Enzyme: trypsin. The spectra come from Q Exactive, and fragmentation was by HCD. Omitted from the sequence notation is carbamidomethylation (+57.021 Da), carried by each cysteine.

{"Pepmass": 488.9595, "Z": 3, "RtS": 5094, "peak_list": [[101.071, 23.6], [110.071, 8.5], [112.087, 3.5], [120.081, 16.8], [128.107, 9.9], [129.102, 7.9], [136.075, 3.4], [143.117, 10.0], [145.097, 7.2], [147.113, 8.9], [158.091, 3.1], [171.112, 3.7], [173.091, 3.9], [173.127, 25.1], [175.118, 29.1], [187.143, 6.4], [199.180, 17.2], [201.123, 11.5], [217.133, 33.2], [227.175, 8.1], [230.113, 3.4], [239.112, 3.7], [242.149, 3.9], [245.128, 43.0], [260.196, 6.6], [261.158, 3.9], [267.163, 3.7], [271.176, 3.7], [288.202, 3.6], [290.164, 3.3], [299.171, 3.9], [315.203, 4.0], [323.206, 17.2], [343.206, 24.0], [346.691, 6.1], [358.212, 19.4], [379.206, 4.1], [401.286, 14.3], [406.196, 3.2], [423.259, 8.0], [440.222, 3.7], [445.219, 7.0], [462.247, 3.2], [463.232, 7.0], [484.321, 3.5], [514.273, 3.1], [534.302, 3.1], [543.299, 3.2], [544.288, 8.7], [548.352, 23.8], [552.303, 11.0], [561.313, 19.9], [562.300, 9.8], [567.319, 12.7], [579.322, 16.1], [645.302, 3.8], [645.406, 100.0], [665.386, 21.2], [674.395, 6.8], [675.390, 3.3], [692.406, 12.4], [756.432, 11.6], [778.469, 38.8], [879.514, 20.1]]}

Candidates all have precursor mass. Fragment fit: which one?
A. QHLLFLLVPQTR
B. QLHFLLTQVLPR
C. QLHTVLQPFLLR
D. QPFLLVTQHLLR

Answer: C (QLHTVLQPFLLR).

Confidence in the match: secure, 99%
Peak assignments: 645.41 is y5, 245.13 is internal-PF, 217.13 is internal-PF-CO, 175.12 is y1, 173.13 is internal-TV-CO, 548.35 is y4, 101.07 is a1, 561.31 is b5-H2O, 358.21 is internal-PFL, 323.21 is y5^2+, 199.18 is internal-LL-CO, 120.08 is imm(F), 579.32 is b5, 401.29 is y3, 692.41 is b6, 756.43 is y6-NH3, 201.12 is internal-TV, 562.30 is b5-NH3, 110.07 is imm(H), 227.18 is internal-LL, 463.23 is b4-NH3, 674.40 is b6-H2O, 379.21 is b3, 242.15 is b2, 261.16 is internal-FL, 239.11 is internal-HT, 271.18 is y2-NH3, 288.20 is y2, 112.09 is imm(R-NH3), 290.16 is b5^2+, 462.25 is b4-H2O, 158.09 is y1-NH3